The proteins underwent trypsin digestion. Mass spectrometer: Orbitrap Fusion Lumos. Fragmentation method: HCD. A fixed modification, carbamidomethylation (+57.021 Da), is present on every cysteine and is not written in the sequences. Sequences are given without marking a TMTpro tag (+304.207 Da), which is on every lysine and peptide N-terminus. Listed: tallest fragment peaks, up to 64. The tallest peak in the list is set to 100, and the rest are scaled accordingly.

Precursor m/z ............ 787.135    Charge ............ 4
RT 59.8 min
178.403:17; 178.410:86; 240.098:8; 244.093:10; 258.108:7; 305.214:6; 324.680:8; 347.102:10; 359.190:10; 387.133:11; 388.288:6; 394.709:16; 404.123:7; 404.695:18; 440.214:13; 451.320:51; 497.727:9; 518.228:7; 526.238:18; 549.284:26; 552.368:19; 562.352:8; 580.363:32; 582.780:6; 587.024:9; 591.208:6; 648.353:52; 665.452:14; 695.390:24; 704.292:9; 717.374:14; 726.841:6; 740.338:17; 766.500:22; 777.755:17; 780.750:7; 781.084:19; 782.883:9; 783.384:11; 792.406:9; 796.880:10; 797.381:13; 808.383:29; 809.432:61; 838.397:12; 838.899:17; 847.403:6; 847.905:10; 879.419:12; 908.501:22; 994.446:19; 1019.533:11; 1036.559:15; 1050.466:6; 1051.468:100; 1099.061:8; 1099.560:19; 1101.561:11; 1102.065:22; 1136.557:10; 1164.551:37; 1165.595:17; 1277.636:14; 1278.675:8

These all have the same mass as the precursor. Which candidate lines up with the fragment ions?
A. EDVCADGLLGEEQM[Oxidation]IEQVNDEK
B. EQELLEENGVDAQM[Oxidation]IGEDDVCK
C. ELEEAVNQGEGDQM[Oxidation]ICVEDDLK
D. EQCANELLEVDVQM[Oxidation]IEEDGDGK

Selected: A, EDVCADGLLGEEQM[Oxidation]IEQVNDEK. Matches (b and y ions) = 16 for A, 2 for B, 2 for C and 1 for D.

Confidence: confident
Peaks accounted for: 451.320 = y1 +K; 580.363 = y2 +E; 695.390 = y3 +D; 809.432 = y4 +N; 908.501 = y5 +V; 1036.559 = y6 +Q; 1165.595 = y7 +E; 1278.675 = y8 +I; 549.284 = b2 +ED; 648.353 = b3 +V; 808.383 = b4 +C; 879.419 = b5 +A; 994.446 = b6 +D; 1051.468 = b7 +G; 1164.551 = b8 +L; 1277.636 = b9 +L; 562.352 = y2-18; 792.406 = y4-17; 1019.533 = y6-17; 1136.557 = a8; 782.883 = parent-17(4+); 240.098 = internal EQ-18; 244.093 = internal ADG; 258.108 = internal EQ; 347.102 = internal CAD; 404.123 = internal CADG; 518.228 = internal EQM[Oxidation]I; 305.214 = intact tag